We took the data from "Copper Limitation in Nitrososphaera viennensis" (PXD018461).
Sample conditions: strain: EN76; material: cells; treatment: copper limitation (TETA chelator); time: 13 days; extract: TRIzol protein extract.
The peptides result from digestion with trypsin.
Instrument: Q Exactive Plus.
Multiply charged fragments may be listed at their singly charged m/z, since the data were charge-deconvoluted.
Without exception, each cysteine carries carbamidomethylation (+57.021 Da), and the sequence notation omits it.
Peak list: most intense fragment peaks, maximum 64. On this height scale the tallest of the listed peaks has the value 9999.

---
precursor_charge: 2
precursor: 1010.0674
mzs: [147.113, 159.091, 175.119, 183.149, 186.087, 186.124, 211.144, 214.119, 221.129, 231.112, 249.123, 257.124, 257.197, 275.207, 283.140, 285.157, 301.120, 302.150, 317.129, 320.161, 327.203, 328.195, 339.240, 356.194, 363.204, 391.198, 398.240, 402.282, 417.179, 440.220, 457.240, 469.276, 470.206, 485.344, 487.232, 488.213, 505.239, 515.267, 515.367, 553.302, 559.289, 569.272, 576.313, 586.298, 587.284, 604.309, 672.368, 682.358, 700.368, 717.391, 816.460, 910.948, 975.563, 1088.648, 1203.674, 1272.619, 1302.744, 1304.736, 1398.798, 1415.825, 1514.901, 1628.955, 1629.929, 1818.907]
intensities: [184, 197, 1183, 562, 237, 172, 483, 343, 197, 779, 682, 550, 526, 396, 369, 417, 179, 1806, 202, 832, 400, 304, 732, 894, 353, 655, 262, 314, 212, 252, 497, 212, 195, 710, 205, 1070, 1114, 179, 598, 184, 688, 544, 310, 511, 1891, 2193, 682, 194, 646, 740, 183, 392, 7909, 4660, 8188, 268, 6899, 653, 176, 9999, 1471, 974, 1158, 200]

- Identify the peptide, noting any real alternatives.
  #1 FTAANVLVDLPFSEIVKR 0.99

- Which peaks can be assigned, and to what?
  y1 at 175.119; int LP-CO at 183.149; int AN at 186.087; int NV-CO at 186.124; int LP at 211.144; int NV at 214.119; a2 at 221.129; b2-H2O at 231.112; b2 at 249.123; int AAN at 257.124; int ANV at 285.157; b3-H2O at 302.150; b3 at 320.161; int NVL at 327.203; int AANV at 356.194; a4 at 363.204; b4 at 391.198; int ANVL at 398.240; y3 at 402.282; b5-H2O at 487.232; b5-NH3 at 488.213; b5 at 505.239; y4 at 515.367; a6 at 576.313; b6-H2O at 586.298; b6-NH3 at 587.284; b6 at 604.309; b7-NH3 at 700.368; b7 at 717.391; b8 at 816.460; y8 at 975.563; y9 at 1088.648; y10 at 1203.674; y11 at 1302.744; y12-NH3 at 1398.798; y12 at 1415.825; y13 at 1514.901

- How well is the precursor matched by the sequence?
  By calculation the m/z is 1010.0673, which means an error of +0.1 ppm.